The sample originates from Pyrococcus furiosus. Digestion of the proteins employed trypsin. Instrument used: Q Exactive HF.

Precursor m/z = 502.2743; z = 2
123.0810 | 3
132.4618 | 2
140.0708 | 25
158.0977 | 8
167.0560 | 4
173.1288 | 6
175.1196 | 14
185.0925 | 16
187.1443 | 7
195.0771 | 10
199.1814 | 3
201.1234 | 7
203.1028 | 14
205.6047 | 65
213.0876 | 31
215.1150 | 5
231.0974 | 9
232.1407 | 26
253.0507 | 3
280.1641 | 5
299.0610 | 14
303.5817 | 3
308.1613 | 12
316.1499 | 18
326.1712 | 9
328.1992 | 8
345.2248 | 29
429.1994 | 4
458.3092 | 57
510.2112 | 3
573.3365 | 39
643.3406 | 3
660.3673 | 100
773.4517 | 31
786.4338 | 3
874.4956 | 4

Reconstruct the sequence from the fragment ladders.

Precursor: m/z 502.2743; charge: 2+; neutral mass: 1002.534 Da.

y ladder, starting at 19.018 for water plus a proton, read from the C-terminus:
y1 175.1196: +156.1018 = R
y2 232.1407: +57.0211 = G
y3 345.2248: +113.0841 = L/I
y4 458.3092: +113.0844 = L/I
y5 573.3365: +115.0273 = D
y6 660.3673: +87.0308 = S
y7 773.4517: +113.0844 = L/I
y8 874.4956: +101.0439 = T
What is left from the last y ion to MH+: 129.05 = E

Result: ETISDIIGR, 1002.535 Da (calculated). The steps do not tell L from I, so the letters chosen there are not shown by the ladders.

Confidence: very strong
Assignments: {"internal IS-CO": 173.1288, "y1": 175.1196, "internal IS": 201.1234, "a2": 203.1028, "b2-H2O": 213.0876, "y2-NH3": 215.1150, "b2": 231.0974, "y2": 232.1407, "internal ISD": 316.1499, "b3-H2O": 326.1712, "y3-NH3": 328.1992, "y3": 345.2248, "y4": 458.3092, "y5": 573.3365, "y6-NH3": 643.3406, "y6": 660.3673, "y7": 773.4517, "y8": 874.4956}